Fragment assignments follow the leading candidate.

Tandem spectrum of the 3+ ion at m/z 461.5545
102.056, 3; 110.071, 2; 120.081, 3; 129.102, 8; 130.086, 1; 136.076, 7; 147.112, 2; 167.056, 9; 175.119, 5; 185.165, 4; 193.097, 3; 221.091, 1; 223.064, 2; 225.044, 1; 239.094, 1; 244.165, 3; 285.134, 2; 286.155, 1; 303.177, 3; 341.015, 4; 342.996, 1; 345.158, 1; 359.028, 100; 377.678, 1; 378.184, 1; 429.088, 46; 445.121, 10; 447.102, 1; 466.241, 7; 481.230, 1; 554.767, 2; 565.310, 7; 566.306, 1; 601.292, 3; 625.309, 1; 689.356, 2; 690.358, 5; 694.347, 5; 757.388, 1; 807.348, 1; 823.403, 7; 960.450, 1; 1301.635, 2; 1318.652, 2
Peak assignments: {"y1 +R": 175.119, "y2 +Q": 303.177, "y3 +Y": 466.241, "y4 +V": 565.310, "y5 +E": 694.347, "y6 +E": 823.403, "y7 +H": 960.450, "b5++": 345.158, "y2-NH3": 286.155, "b5-CH4SO": 625.309, "Imm-E": 102.056, "Imm-H": 110.071, "Imm-F": 120.081, "Imm-Y": 136.076}
Peptide: M[Oxidation]KFHEEVYQR
Reliability: firm, 99%
Not ruled out: none in contention
Elemental formula: C61H91N17O18S | Monoisotopic mass: 1381.6449 Da | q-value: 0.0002 | Protein: AT05261p (CG31652, Q58CJ1) | Organism: Drosophila melanogaster | Residues whose order the peaks leave open: M1-F3

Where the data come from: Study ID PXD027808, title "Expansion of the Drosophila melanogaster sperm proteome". Source species: Drosophila melanogaster. Conditions of this sample: strain: w1118; material: sperm from seminal vesicles; time: 7 days old; medium: cornmeal medium. Digestion enzyme: trypsin. The measurements were made on Q Exactive.